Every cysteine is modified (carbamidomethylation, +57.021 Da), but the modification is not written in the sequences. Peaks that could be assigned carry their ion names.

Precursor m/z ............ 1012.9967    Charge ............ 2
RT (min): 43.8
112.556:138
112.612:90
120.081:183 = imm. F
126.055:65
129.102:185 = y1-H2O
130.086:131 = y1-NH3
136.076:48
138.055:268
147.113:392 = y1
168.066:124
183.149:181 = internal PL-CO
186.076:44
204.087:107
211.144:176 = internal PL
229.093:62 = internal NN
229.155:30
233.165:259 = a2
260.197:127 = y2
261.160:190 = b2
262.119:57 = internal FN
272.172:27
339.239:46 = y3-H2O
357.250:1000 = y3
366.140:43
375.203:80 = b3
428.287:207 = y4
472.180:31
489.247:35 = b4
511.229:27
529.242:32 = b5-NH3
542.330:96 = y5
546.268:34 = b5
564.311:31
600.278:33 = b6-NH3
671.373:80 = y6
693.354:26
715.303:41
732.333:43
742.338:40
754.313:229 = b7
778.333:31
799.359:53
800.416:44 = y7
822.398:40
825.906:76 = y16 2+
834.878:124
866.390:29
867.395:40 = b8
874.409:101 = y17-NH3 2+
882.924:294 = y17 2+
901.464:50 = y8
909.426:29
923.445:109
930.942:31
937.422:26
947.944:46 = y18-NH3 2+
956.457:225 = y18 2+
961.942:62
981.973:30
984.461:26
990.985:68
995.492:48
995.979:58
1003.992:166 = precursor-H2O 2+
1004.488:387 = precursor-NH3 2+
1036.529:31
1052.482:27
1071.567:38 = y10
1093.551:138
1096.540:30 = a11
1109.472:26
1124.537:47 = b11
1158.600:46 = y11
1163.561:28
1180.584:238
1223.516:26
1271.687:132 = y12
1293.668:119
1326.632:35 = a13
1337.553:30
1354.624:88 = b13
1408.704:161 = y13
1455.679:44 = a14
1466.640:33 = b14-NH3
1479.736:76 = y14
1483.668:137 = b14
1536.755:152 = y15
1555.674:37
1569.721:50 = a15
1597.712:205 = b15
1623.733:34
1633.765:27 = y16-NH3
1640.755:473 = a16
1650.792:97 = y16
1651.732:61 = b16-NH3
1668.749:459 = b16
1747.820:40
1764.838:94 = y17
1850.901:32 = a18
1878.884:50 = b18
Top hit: IFNNGADLSGITEENAPLK plus a sodium ion in place of a proton (+21.982 Da), site not determined
Reliability: highly likely, 90%

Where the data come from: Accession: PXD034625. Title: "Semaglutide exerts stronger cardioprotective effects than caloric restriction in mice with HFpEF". Taxonomy: Mus musculus. Aged female mice were fed a high-fat diet with angiotensin II infusion to model HFpEF, then treated with semaglutide, vehicle or pair feeding, and compared with chow controls. Left ventricle and plasma proteomes were measured. Sample conditions: material: blood plasma. Digestion: trypsin. Tandem mass spectra were obtained by HCD.